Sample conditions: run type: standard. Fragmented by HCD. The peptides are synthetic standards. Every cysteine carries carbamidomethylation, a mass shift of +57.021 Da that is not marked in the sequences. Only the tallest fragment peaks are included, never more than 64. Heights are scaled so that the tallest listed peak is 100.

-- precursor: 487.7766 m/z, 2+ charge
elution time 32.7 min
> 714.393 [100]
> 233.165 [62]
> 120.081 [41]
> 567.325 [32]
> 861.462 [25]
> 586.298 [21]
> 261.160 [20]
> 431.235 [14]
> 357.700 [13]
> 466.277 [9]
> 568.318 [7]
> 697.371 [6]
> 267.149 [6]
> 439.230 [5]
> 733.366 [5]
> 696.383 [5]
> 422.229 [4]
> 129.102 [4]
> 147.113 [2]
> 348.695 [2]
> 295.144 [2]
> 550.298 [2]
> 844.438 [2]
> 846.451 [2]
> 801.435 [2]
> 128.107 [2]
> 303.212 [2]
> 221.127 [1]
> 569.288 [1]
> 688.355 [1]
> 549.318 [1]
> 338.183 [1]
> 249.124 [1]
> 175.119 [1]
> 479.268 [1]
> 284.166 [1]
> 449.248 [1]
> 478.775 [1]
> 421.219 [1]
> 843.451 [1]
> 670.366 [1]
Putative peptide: LFFTYRK
Certainty: 99%
Elemental formula: C49H71N11O10
Precursor error: +0.1 ppm
Share of listed intensity explained: 88%
Neutral mass: 973.539 Da
Order not shown by the fragments: none
What each peak is: 147.113 is y1, 303.212 is y2, 466.277 is y3, 567.325 is y4, 284.166 is y4^2, 714.393 is y5, 357.700 is y5^2, 861.462 is y6, 431.235 is y6^2, 261.160 is b2, 129.102 is y1-18, 449.248 is y3-17, 549.318 is y4-18, 550.298 is y4-17, 696.383 is y5-18, 697.371 is y5-17, 348.695 is y5-18^2, 843.451 is y6-18, 844.438 is y6-17, 422.229 is y6-18^2, 233.165 is a2, 478.775 is precursor-18^2, 479.268 is precursor-17^2, 221.127 is internal FT-28, 249.124 is internal FT, 267.149 is internal FF-28, 295.144 is internal FF, 421.219 is internal TYR, 120.081 is imm. F